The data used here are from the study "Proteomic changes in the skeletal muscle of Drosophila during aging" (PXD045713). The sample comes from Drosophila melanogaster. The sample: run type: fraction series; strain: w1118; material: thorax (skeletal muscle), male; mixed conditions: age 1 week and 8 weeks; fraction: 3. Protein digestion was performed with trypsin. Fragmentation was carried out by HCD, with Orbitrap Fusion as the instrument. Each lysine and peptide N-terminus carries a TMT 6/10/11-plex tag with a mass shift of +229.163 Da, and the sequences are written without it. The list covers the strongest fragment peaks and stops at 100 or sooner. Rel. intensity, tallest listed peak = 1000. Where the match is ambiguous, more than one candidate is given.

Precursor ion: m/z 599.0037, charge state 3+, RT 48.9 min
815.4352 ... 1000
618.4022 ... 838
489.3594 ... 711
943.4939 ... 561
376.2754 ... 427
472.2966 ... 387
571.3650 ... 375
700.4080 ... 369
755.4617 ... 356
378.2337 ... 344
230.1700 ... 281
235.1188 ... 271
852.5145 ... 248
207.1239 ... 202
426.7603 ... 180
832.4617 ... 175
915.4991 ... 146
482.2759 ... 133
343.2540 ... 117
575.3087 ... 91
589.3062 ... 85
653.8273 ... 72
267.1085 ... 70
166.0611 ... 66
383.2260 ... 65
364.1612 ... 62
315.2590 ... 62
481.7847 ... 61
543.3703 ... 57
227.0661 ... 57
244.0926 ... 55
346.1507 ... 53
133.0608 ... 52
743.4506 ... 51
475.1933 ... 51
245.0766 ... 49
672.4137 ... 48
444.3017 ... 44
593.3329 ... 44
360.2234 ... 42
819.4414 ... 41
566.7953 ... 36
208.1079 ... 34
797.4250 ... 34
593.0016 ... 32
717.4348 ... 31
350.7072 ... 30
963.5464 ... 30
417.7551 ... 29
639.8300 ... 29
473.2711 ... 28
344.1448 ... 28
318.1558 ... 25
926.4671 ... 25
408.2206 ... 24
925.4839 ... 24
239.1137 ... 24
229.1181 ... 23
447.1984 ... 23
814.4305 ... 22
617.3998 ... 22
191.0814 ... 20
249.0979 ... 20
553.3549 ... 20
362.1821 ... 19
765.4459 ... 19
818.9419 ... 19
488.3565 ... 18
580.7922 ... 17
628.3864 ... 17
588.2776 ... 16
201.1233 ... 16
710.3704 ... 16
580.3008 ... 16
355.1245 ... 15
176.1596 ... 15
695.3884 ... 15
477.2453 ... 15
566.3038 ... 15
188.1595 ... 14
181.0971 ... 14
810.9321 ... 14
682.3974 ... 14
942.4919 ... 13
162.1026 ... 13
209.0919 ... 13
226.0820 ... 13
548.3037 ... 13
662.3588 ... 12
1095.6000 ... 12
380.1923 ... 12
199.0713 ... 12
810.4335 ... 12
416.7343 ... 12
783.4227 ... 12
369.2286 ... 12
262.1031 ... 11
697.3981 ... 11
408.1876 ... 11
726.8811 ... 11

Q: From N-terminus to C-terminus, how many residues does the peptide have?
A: Residues: 11.

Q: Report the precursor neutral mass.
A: Take the m/z, subtract 1.00728, multiply what remains by 3, and you get 1793.989 Da.

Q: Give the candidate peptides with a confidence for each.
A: LEVEDQPHELK 0.99

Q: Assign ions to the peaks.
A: 201.1233 (internal EV-CO) | 207.1239 (internal PH-CO) | 227.0661 (internal ED-H2O) | 229.1181 (internal EV) | 230.1700 (whole tag) | 235.1188 (internal PH) | 239.1137 (internal HE-CO) | 244.0926 (internal DQ) | 245.0766 (internal ED) | 249.0979 (internal HE-H2O) | 267.1085 (internal HE) | 315.2590 (a1) | 343.2540 (b1) | 344.1448 (internal VED) | 346.1507 (internal PHE-H2O) | 362.1821 (internal HEL-H2O) | 364.1612 (internal PHE) | 369.2286 (y4-H2O(2+)) | 376.2754 (y1) | 378.2337 (y4(2+)) | 380.1923 (internal HEL) | 417.7551 (y5-H2O(2+)) | 426.7603 (y5(2+)) | 444.3017 (a2) | 472.2966 (b2) | 477.2453 (internal PHEL) | 481.7847 (y6-H2O(2+)) | 482.2759 (y6-NH3(2+)) | 489.3594 (y2) | 543.3703 (a3) | 548.3037 (y7(2+)) | 553.3549 (b3-H2O) | 571.3650 (b3) | 580.3008 (b8-H2O(2+)) | 580.7922 (b8-NH3(2+)) | 589.3062 (b8(2+)) | 593.0016 (prec-H2O(3+)) | 593.3329 (prec-NH3(3+)) | 618.4022 (y3) | 653.8273 (b9(2+)) | 662.3588 (y9(2+)) | 672.4137 (a4) | 682.3974 (b4-H2O) | 700.4080 (b4) | 710.3704 (b10(2+)) | 726.8811 (y10(2+)) | 755.4617 (y4) | 797.4250 (b5-H2O) | 815.4352 (b5) | 852.5145 (y5) | 915.4991 (a6) | 925.4839 (b6-H2O) | 926.4671 (b6-NH3) | 943.4939 (b6) | 963.5464 (y6-NH3) | 1095.6000 (y7)

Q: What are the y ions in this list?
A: y1, y2, y3, y4, y5, y7, y9 and y10.

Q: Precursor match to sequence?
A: Calculation gives m/z 599.0049, hence an error of -2.0 ppm.